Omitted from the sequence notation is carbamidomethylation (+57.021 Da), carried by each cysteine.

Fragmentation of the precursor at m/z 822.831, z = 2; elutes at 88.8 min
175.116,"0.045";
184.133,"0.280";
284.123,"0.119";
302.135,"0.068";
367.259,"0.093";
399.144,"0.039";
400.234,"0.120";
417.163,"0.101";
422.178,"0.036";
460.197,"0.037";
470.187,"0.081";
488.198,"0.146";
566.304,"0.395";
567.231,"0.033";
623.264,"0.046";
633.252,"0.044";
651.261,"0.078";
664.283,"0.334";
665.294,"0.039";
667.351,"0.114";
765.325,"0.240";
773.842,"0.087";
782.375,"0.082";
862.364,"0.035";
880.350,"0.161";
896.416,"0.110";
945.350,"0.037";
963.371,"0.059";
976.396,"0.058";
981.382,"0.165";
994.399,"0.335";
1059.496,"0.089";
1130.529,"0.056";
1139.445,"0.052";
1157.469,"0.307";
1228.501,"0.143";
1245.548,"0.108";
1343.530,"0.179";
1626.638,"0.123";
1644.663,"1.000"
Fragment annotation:
m/z 175.116: y1
m/z 400.234: y3
m/z 567.231: y4
m/z 664.283: y5
m/z 765.325: y6
m/z 880.350: y7
m/z 994.399: y8
m/z 1157.469: y9
m/z 1228.501: y10
m/z 1343.530: y11
m/z 302.135: b3
m/z 417.163: b4
m/z 488.198: b5
m/z 651.261: b6
m/z 981.382: b9
m/z 566.304: y5-H3PO4
m/z 667.351: y6-H3PO4
m/z 782.375: y7-H3PO4
m/z 896.416: y8-H3PO4
m/z 976.396: y8-H2O
m/z 1059.496: y9-H3PO4
m/z 1139.445: y9-H2O
m/z 1130.529: y10-H3PO4
m/z 1245.548: y11-H3PO4
m/z 284.123: b3-H2O
m/z 399.144: b4-H2O
m/z 470.187: b5-H2O
m/z 633.252: b6-H2O
m/z 963.371: b9-H2O
m/z 623.264: a6
m/z 773.842: precursor-H3PO4²⁺
m/z 1644.663: precursor
Peptide: DSVDAYNDTPS(ph)PQR
How sure: confident, 99%
Modified residues: phosphorylation on S11 | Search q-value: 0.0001 | Observed mass: 1643.647 Da

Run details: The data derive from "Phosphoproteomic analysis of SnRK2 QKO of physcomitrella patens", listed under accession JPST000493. Sample conditions: organism: Physcomitrella patens. The peptides result from digestion with trypsin. Instrument | TripleTOF 5600.